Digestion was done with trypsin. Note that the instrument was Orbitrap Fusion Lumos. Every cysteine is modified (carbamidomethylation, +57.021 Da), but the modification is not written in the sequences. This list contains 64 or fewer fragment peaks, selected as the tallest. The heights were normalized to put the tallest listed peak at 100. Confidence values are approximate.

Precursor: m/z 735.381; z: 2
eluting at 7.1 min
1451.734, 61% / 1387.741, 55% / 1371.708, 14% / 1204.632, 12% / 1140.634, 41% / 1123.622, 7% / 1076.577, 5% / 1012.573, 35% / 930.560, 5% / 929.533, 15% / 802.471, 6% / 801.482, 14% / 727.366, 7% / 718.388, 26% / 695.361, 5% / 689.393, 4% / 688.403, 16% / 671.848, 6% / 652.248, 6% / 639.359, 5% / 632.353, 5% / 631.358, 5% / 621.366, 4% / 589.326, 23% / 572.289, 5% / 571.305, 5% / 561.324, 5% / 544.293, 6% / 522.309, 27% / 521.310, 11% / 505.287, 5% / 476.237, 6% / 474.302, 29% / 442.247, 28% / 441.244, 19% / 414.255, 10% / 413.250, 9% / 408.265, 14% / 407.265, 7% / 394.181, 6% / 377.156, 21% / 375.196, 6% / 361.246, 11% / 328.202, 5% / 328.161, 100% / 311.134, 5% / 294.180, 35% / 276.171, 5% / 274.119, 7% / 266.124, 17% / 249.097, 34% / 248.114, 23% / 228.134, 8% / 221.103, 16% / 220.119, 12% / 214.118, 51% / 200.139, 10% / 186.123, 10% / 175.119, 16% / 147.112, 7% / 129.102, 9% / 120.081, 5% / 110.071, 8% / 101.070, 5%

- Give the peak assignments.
  175.12 -> y1 +R; 474.30 -> y4 +SIV; 589.33 -> y5 +D; 688.40 -> y6 +V; 801.48 -> y7 +L; 929.53 -> y8 +Q; 1076.58 -> y9 +M(ox); 1204.63 -> y10 +Q; 266.12 -> b2 +QH; 394.18 -> b3 +Q; 1012.57 -> y9-CH4SO; 1140.63 -> y10-CH4SO; 248.11 -> b2-H2O; 249.10 -> b2-NH3; 377.16 -> b3-NH3; 652.25 -> b5-NH3; 101.07 -> a1; 110.07 -> immonium H

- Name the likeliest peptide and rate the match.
  #1 QHQM(ox)QLVDSIVR: 99%